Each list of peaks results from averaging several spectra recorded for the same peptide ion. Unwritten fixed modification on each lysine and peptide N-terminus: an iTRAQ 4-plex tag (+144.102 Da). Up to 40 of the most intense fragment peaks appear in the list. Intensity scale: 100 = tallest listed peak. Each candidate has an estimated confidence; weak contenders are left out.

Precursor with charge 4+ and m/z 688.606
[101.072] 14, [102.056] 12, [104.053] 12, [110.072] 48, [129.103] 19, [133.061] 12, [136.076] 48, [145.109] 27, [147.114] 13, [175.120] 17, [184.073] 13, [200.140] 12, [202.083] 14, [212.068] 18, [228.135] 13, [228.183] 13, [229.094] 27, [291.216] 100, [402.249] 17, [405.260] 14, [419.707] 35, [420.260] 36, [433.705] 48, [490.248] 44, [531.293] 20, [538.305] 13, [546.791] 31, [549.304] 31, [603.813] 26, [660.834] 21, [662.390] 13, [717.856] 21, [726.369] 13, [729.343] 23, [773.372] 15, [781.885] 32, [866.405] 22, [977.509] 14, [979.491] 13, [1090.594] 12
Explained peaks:
291.216  y1
420.260  y2
549.304  y3
662.390  y4
977.509  y7
1090.594  y8
729.343  b5
866.405  b6
433.705  b6^2
979.491  b7
490.248  b7^2
546.791  b8^2
603.813  b9^2
660.834  b10^2
717.856  b11^2
781.885  b12^2
402.249  y2-H2O
531.293  y3-H2O
773.372  b12-NH3^2
184.073  internal SN-H2O
200.140  internal IN-CO
202.083  internal SN
228.135  internal IN
229.094  internal NN
101.072  Imm-Q
102.056  Imm-E
110.072  Imm-H
145.109  whole tag
Candidate peptides: {"NNQNNHIINNNQVLSNNLEEK": 0.99}
Molecular formula: C108[13C]6H187N37[15N]2O40
Calculated monoisotopic mass: 2750.3940 Da
Intensity explained: 76%
Bonds covered: 14 of 20
Order taken from the database: N1-N5, S15-N17

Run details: Source organism: Plasmodium falciparum. Fragmentation by HCD.